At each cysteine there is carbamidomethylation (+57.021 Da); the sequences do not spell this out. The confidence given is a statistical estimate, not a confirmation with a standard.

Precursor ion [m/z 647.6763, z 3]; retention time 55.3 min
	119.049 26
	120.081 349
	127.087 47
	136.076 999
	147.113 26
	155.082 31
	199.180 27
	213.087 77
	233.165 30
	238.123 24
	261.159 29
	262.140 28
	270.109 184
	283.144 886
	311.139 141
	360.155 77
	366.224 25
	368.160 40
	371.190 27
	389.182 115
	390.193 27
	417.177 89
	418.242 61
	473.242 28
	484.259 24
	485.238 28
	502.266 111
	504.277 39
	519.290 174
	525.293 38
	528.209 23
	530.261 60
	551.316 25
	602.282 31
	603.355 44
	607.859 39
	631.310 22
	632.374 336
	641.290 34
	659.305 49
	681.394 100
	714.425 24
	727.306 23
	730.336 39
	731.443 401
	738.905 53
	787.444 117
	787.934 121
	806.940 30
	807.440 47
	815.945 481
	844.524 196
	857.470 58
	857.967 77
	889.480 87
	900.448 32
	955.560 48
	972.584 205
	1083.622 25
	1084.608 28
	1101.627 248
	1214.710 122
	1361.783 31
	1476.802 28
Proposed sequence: YFGPDFLEQIVLTRDK [0.99]
Molecular formula: C91H137N21O26
Calculated monoisotopic mass: 1940.0044 Da
Precursor error: +1.4 ppm
Intensity explained: 86%
Backbone bonds with an ion: 15 of 15
Order not shown by the fragments: none
Peak labels:
120.081 → immonium F
127.087 → internal GP-CO
136.076 → immonium Y
147.113 → y1
155.082 → internal GP
213.087 → internal PD
233.165 → internal FL-CO
261.159 → internal FL
262.140 → y2
270.109 → internal GPD
283.144 → a2
311.139 → b2
360.155 → internal PDF
366.224 → y6(2+)
368.160 → b3
371.190 → internal LEQ
417.177 → internal FGPD
418.242 → y3
473.242 → internal PDFL
502.266 → y4-NH3
519.290 → y4
525.293 → y13(3+)
551.316 → y9(2+)
602.282 → internal PDFLE
607.859 → y10(2+)
632.374 → y5
681.394 → y11(2+)
727.306 → b6
730.336 → internal PDFLEQ
731.443 → y6
738.905 → y12(2+)
806.940 → y14-H2O(2+)
807.440 → y14-H2O(2+)+i
815.945 → y14(2+)
844.524 → y7
889.480 → y15(2+)
955.560 → y8-NH3
972.584 → y8
1083.622 → y9-H2O
1084.608 → y9-NH3
1101.627 → y9
1214.710 → y10
1361.783 → y11
1476.802 → y12

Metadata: The sample: run type: standard. MS/MS fragmentation: HCD. The peptides are synthetic standards.